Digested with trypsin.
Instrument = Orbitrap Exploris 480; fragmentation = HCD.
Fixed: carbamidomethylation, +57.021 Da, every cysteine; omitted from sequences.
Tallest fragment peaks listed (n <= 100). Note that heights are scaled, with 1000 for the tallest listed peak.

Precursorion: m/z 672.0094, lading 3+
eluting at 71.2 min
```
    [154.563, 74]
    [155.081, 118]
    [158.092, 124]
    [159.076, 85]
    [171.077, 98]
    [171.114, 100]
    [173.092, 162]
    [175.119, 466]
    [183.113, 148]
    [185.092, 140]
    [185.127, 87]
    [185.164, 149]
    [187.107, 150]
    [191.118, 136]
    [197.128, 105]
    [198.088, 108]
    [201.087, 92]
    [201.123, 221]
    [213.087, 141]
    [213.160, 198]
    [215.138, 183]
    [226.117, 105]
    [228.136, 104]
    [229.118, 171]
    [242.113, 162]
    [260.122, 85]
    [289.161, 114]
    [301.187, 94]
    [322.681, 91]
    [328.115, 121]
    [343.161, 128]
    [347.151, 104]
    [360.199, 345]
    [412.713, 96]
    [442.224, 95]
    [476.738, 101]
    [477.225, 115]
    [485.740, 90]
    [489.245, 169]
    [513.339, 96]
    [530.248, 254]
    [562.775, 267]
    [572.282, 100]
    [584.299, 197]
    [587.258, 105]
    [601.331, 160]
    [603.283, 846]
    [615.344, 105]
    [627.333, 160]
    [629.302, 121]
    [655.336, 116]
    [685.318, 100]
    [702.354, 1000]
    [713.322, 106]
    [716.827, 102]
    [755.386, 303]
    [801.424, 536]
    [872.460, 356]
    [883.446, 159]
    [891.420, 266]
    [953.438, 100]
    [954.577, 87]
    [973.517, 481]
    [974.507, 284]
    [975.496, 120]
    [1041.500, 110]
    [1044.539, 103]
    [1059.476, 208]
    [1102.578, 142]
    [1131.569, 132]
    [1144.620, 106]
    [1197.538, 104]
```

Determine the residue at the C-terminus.
Arginine, R.

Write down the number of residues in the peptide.
20 residues in total.

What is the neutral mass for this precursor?
Take the m/z, subtract 1.00728, multiply what remains by 3, and you get 2013.006 Da.

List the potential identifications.
AFGHTLQQSATAVVNEAGGR
Probability: 99%

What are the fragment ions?
175.119 y1, 289.161 y3, 360.199 y4, 489.245 y5, 603.283 y6, 702.354 y7, 801.424 y8, 872.460 y9, 973.517 y10, 1044.539 y11, 1131.569 y12, 627.333 b6, 755.386 b7, 883.446 b8, 442.224 b8^2, 485.740 b9^2, 1041.500 b10, 158.092 y1-17, 685.318 y7-17, 343.161 y7-17^2, 953.438 b9-17, 476.738 b9-18^2, 477.225 b9-17^2, 562.775 b11-18^2, 191.118 a2, 155.081 int AT-18, 159.076 int SA, 171.114 int AV, 173.092 int AT, 197.128 int TL-18, 201.087 int EA, 215.138 int TL, 242.113 int SAT-18, 260.122 int SAT

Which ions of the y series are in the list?
y1, y3, y4, y5, y6, y7, y8, y9, y10, y11 and y12.

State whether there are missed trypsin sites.
No.

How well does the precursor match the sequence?
Calculated m/z: 672.0082; error: +1.8 ppm.